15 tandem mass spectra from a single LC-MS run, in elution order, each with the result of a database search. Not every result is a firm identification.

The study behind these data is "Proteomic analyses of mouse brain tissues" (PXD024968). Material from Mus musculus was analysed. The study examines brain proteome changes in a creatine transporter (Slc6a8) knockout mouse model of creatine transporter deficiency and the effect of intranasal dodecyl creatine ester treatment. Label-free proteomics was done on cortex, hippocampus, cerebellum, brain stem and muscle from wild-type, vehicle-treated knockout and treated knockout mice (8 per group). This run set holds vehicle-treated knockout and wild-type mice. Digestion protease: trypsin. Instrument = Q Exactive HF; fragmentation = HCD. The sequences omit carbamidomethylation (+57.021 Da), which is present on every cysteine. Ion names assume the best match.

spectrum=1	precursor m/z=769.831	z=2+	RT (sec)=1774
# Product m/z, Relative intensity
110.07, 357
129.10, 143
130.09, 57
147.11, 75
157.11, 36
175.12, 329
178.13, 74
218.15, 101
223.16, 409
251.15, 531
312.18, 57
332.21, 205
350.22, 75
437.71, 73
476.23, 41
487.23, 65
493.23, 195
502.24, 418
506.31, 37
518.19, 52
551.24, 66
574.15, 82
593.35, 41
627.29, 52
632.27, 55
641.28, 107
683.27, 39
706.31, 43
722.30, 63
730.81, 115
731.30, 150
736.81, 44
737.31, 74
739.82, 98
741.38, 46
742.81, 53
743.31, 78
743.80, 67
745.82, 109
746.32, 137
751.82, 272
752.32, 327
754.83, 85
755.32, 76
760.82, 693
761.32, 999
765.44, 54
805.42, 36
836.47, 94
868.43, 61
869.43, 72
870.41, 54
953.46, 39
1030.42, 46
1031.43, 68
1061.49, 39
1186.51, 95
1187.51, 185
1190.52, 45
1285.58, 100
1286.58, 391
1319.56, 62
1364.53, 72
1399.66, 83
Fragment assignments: none
First choice: no confident match
Neutral mass: 1537.647 Da

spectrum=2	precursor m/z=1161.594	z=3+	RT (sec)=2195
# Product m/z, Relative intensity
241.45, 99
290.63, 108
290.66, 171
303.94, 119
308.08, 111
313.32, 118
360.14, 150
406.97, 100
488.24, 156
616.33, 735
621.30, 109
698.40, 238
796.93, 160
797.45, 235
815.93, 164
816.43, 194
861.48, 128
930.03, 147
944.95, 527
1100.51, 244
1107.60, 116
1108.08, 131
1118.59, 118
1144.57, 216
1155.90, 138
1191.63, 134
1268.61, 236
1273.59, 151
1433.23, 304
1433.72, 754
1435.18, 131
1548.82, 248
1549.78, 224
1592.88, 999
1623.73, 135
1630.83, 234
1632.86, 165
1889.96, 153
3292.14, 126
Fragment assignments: 1592.88: y14 | 1433.72: y25 2+ iso1 | 616.33: b5 | 944.95: b16 2+ | 1433.23: y25 2+ | 1100.51: b9 | 698.40: y6 | 1268.61: b11 | 797.45: y7 | 796.93: y14 2+ | 488.24: b4 | 360.14: int TEE | 1623.73: b14 | 621.30: int PEEHK
First choice: KTEEKPEEEPAPEEHKPQSLQELVSHTVVR picked at isotope +2 90%
Explained intensity: 57%
Neutral mass: 3481.760 Da (M+2 peak)

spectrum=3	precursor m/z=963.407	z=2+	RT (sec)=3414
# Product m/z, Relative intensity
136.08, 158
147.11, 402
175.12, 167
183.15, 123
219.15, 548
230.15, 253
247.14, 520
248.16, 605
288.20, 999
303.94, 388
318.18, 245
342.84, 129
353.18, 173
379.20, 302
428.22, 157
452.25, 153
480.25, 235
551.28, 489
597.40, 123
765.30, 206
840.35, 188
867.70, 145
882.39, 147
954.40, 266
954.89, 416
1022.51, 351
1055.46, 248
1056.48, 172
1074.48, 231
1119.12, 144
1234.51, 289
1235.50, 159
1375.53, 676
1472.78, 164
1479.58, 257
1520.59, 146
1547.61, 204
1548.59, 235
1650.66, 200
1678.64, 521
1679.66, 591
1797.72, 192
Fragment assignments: 1375.53: b12 | 248.16: y2 | 1679.66: y15 | 219.15: a2 | 1678.64: b15 | 247.14: b2 | 551.28: y5 | 954.89: p-NH3 2+ | 147.11: y1 | 379.20: y3 | 1234.51: y11 | 954.40: p-H2O 2+ | 1479.58: y13 | 230.15: y2-H2O | 318.18: b3 | 480.25: y4 | 1074.48: y10 | 1547.61: b14 | 1650.66: a15 | 840.35: y15 2+
First choice: VFAENMCGLSEDATMTK, carrying a sodium ion in place of a proton (+21.982 Da) at an undetermined site 90%
Neutral mass: 1924.799 Da

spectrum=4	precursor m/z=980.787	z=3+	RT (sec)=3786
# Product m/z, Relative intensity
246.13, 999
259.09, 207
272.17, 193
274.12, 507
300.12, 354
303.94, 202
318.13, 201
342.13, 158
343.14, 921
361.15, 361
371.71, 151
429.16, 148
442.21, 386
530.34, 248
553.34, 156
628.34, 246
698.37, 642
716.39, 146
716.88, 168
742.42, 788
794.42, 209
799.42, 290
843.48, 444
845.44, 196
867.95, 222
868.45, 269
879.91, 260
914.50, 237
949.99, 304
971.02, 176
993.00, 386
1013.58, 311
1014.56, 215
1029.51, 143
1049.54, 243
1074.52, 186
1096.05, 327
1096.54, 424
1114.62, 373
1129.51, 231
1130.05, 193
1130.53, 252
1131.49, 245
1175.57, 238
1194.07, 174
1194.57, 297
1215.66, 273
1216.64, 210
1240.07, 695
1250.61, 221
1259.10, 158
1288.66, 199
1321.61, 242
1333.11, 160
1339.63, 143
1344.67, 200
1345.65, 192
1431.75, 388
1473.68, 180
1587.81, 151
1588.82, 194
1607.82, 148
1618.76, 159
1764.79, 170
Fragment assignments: 246.13: a2 | 343.14: b3-H2O | 1240.07: y22 2+ | 698.37: y7-H2O | 274.12: b2 | 442.21: b4-H2O | 361.15: b3 | 1131.49: b20-H2O 2+ | 845.44: y8 | 1764.79: b15 | 1333.11: y24 2+ | 1618.76: y15 | 342.13: int PED | 716.39: y7
First choice: CISVPEDVYEQGCVKDVDEGLQAAEK picked at isotope +2 90%
Explained intensity: 32%
Neutral mass: 2939.339 Da (M+2 peak)

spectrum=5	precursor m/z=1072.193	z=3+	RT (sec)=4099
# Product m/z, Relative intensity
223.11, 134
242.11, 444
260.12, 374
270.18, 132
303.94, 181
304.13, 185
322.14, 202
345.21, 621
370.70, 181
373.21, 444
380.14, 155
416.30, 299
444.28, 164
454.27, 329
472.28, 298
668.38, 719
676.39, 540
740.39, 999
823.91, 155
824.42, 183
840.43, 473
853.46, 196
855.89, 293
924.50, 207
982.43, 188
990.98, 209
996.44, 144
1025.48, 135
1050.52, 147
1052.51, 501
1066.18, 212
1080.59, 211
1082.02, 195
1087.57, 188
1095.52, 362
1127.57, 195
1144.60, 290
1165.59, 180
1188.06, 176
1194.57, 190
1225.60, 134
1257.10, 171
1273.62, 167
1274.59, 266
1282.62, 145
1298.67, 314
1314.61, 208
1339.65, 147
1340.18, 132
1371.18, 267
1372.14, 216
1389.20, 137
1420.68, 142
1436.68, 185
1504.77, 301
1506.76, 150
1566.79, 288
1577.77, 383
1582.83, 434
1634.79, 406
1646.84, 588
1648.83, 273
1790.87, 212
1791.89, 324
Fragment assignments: 668.38: y5 | 1052.51: y9 | 840.43: y7 | 1504.77: y13 | 416.30: y3 | 1066.18: p-H2O 3+ | 990.98: y17 2+ | 1314.61: b12-NH3 | 322.14: b3 | 304.13: b3-H2O | 1165.59: y10 | 270.18: int GIV
First choice: YASICQQNGIVPIVEPEILPDGDHDLKR with a potassium ion in place of a proton (+37.956 Da); the site is not settled 40%
Neutral mass: 3213.557 Da

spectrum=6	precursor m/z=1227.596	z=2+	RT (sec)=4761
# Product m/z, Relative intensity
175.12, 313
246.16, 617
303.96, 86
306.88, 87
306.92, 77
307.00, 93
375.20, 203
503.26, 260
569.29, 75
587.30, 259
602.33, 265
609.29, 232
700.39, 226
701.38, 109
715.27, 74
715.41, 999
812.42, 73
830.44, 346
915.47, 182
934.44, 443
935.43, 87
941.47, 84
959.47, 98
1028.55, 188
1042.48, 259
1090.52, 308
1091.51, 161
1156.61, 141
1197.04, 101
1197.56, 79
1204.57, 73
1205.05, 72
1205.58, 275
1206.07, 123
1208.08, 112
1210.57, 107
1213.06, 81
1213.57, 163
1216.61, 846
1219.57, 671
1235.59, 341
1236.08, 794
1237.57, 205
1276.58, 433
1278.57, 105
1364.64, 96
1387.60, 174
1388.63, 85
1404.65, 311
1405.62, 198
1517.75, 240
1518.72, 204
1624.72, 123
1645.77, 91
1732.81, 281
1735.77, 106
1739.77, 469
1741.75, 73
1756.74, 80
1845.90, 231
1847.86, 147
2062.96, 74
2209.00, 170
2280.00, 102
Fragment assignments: 715.41: y6 | 1219.57: y10 | 246.16: y2 | 1739.77: b15 | 1276.58: y11 | 830.44: y7 | 175.12: y1 | 1404.65: y12 | 1090.52: y9 | 1732.81: y15 | 602.33: y5 | 503.26: y4 | 1042.48: y18 2+ | 609.29: b5 | 1845.90: y16 | 375.20: y3 | 1387.60: y12-NH3 | 2209.00: b19 | 959.47: y8 | 1645.77: y14 | 941.47: y8-H2O | 2062.96: b18-NH3 | 812.42: y7-H2O
First choice: KLETDISQIQGEMEDIVQEAR, carrying a sodium ion in place of a proton (+21.982 Da) at an undetermined site 90%
Neutral mass: 2453.177 Da

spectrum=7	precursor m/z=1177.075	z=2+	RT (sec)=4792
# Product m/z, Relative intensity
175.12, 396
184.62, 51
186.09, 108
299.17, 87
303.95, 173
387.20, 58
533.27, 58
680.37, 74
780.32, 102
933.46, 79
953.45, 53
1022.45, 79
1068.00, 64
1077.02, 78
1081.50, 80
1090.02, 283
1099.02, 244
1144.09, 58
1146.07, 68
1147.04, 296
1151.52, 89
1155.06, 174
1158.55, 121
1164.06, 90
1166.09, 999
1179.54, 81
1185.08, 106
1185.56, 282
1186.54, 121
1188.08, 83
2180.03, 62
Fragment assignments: 175.12: y1 | 1090.02: b19 2+ | 186.09: b2 | 780.32: b7 | 299.17: b3 | 1081.50: b19-NH3 2+ | 933.46: y8 | 1022.45: b9 | 533.27: y4 | 387.20: y3-H2O | 953.45: y16-H2O 2+
First choice: ANLMQAEIEELRASLEQTER with a sodium ion in place of a proton (+21.982 Da); the site is not settled 40%
Neutral mass: 2352.135 Da

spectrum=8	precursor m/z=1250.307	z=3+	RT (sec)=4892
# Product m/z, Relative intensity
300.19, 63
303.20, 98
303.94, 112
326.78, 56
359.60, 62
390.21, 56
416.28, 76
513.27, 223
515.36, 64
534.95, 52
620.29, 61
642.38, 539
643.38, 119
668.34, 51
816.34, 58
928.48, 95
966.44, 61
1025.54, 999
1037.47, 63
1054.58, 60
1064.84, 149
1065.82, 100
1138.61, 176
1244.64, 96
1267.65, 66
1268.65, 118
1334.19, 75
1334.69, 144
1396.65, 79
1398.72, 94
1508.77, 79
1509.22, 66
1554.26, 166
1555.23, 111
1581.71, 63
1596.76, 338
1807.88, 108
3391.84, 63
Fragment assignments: 1025.54: b19 2+ | 642.38: y6 | 513.27: y9-NH3 2+ | 1554.26: b28 2+ | 1334.69: y25 2+ | 303.20: y3 | 1244.64: p-NH3 3+ | 1398.72: y26 2+ | 1396.65: b12 | 1508.77: y28 2+ | 416.28: y4 | 1267.65: b11
First choice: ELLTEFGYKGEETPVIVGSALCALEQ[+0.9840]RDPELGVK 70%
Neutral mass: 3747.899 Da

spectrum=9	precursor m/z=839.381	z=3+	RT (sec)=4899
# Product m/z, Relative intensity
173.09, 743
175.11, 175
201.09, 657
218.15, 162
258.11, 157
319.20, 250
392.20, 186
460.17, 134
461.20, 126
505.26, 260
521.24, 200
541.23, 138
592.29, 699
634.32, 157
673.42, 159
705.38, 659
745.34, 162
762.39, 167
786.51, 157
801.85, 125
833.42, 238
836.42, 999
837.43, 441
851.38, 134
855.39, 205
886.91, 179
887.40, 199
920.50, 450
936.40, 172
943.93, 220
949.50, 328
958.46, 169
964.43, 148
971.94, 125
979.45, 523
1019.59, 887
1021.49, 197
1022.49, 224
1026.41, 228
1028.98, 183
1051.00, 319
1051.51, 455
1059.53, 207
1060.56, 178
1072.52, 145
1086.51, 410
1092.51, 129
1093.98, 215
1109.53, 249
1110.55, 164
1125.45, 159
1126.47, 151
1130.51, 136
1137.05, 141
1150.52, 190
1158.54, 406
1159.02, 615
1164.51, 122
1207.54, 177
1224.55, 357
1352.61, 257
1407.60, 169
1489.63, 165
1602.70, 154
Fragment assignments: 836.42: y8 | 173.09: a2 | 592.29: y6 | 705.38: y7 | 201.09: b2 | 979.45: y19 2+ | 1086.51: y21 2+ | 1158.54: y23 2+ | 1224.55: y11 | 949.50: y9 | 505.26: y5 | 1352.61: y13 | 319.20: y3 | 1109.53: y10 | 943.93: y18 2+ | 1028.98: y20 2+ | 886.91: y17 2+ | 1207.54: y11-NH3 | 1407.60: b15 | 1489.63: y14 | 218.15: y2 | 258.11: b3 | 1602.70: y15 | 541.23: b6-H2O | 851.38: y16 2+ | 460.17: b5 | 1092.51: y10-NH3 | 801.85: y15 2+ | 1164.51: b12
First choice: AEGSDVANAVLDGADCIMLSGETAK + a sodium ion in place of a proton (+21.982 Da) (site open) 90%
Neutral mass: 2515.121 Da

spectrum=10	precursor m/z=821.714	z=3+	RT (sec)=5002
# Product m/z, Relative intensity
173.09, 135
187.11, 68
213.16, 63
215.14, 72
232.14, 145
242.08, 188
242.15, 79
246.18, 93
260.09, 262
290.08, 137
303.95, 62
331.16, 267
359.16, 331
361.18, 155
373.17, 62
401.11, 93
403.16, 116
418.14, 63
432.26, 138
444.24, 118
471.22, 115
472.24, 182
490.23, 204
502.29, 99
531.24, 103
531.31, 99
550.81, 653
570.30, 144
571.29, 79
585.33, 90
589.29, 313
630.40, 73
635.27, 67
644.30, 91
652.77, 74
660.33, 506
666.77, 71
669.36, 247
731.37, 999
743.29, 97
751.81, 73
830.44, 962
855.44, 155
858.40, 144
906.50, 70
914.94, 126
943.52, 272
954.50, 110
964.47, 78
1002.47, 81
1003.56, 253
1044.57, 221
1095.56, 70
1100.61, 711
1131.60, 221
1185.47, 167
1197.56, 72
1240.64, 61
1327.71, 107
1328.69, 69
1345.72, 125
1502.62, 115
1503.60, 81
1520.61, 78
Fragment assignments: 731.37: y7 | 830.44: y8 | 660.33: y6 | 589.29: y5 | 943.52: y9 | 1131.60: y11 | 1044.57: y10 | 490.23: y4 | 1185.47: b11 | 361.18: y3 | 232.14: y2 | 858.40: y16 2+ | 173.09: b2 | 914.94: y17 2+ | 1502.62: b14-H2O | 1503.60: b14-NH3 | 571.29: y5-H2O | 242.15: int VAA | 1520.61: b14 | 964.47: y18 2+ | 215.14: int TI | 635.27: b6 | 213.16: int VL
First choice: TASEM[+15.9949]VLADDNFSTIVAAVEEGR plus a sodium ion in place of a proton (+21.982 Da), site not determined 90%
Neutral mass: 2462.120 Da

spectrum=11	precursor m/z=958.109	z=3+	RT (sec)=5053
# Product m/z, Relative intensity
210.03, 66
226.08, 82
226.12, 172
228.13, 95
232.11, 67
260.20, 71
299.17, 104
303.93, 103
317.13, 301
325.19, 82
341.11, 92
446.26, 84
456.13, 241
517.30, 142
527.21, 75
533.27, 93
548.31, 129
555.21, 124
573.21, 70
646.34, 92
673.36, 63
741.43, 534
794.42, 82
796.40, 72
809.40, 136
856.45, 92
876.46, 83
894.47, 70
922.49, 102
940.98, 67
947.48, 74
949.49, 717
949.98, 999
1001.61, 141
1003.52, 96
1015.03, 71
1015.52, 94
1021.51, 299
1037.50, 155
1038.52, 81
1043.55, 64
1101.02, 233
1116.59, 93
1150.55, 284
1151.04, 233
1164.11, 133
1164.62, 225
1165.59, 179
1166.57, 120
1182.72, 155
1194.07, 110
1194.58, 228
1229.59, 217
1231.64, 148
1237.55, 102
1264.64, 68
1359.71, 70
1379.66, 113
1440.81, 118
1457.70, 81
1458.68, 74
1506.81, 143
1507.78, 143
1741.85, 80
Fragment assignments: 1150.55: y20 2+ | 456.13: b4-H2O | 1101.02: y19 2+ | 1165.59: y10 | 1037.50: y9 | 517.30: y5 | 809.40: y7 | 555.21: b5-H2O | 922.49: y8 | 646.34: y6 | 341.11: b3-H2O | 446.26: y4 | 226.08: b2-H2O | 260.20: y2 | 573.21: b5 | 1264.64: y11
First choice: ENDDVVSEDLVQQDVQDLYEAGELK with a sodium ion in place of a proton (+21.982 Da) (unlocalised) 40%
Neutral mass: 2871.305 Da

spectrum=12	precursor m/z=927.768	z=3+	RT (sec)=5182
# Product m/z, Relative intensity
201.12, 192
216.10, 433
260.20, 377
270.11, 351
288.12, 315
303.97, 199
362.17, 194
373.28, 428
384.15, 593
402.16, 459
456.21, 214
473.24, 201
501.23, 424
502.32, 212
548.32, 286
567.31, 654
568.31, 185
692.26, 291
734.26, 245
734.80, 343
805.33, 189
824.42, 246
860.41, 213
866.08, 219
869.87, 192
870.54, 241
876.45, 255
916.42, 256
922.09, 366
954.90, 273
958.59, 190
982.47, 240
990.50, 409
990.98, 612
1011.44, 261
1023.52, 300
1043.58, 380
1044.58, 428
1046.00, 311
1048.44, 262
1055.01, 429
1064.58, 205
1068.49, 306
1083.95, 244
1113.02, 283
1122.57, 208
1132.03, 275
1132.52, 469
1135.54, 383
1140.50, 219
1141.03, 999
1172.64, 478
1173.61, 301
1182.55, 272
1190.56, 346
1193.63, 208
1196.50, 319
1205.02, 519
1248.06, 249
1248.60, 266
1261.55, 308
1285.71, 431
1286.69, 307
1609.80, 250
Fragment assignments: none
First choice: no confident match
Neutral mass: 2780.282 Da

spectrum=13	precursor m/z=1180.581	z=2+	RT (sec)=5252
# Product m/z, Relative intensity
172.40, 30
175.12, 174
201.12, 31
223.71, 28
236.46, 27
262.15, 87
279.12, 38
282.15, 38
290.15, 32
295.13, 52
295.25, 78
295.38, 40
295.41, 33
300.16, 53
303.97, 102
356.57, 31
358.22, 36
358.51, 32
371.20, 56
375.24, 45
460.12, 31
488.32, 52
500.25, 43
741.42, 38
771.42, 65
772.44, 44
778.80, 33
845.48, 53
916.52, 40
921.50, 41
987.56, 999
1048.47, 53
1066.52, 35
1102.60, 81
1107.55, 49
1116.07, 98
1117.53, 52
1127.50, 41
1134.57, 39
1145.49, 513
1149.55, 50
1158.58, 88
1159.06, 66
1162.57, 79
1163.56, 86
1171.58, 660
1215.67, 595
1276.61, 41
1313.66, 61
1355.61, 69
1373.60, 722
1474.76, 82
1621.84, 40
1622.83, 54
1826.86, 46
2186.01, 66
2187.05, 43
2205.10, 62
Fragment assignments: none
First choice: none found
Neutral mass: 2359.147 Da

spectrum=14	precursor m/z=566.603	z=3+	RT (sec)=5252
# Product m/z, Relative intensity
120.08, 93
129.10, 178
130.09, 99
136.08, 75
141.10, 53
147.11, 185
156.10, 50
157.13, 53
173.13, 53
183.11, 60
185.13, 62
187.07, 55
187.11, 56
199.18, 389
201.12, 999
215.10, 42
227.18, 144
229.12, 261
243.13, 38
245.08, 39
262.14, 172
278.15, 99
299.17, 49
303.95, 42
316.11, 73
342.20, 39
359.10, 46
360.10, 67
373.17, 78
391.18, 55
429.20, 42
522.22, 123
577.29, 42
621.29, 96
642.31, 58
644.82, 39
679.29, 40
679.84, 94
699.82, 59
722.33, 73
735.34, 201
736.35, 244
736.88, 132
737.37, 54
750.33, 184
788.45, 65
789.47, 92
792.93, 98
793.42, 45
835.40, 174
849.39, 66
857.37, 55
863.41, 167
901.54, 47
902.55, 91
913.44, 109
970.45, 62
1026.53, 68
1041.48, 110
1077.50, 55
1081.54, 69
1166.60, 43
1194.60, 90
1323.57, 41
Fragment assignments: 201.12: a2 | 229.12: b2 | 735.34: y13 2+ | 147.11: y1 | 129.10: y1-H2O | 262.14: y2 | 522.22: y4 | 1041.48: y9 | 130.09: y1-NH3 | 621.29: y5 | 373.17: y3-H2O | 316.11: int ADE | 185.13: int LA | 970.45: y8 | 699.82: y12 2+ | 642.31: y11 2+ | 391.18: y3 | 1077.50: b10 | 857.37: y7 | 187.07: int AD | 157.13: int LA-CO | 429.20: int LADE | 245.08: int DE | 243.13: int EL
First choice: DLADELALVDVMEDK and a sodium ion in place of a proton (+21.982 Da), position not fixed by the fragments 90%
Neutral mass: 1696.787 Da

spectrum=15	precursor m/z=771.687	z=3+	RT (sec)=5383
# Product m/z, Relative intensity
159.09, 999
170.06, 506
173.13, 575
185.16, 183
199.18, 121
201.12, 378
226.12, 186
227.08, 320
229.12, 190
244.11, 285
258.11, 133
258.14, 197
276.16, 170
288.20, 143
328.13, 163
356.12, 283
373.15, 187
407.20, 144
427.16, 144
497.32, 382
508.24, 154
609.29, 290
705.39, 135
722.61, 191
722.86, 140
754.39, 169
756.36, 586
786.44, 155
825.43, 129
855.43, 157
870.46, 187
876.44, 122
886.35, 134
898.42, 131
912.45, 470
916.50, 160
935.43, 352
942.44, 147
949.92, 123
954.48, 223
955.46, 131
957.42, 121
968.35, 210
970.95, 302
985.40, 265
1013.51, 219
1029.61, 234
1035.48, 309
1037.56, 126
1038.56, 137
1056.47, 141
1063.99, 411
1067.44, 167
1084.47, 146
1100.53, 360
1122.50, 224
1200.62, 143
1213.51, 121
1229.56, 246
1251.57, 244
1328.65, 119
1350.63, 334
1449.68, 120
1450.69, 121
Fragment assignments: 159.09: imm(W) | 756.36: y6 | 912.45: y8 | 1063.99: y20 2+ | 201.12: int VE-CO | 1100.53: y10 | 935.43: y17 2+ | 1035.48: y19 2+ | 970.95: y18 2+ | 609.29: y5 | 244.11: b2 | 985.40: b9 | 1229.56: y11 | 258.14: y2-H2O | 229.12: int VE | 373.15: b3 | 276.16: y2 | 855.43: y7 | 508.24: y4 | 1084.47: b10 | 407.20: y3 | 1056.47: a10 | 258.11: int GEA | 1213.51: b11 | 1328.65: y12
First choice: WGEAGAEYVVESTGVFTTMEK plus a sodium ion in place of a proton (+21.982 Da), site not determined 90%
Neutral mass: 2312.039 Da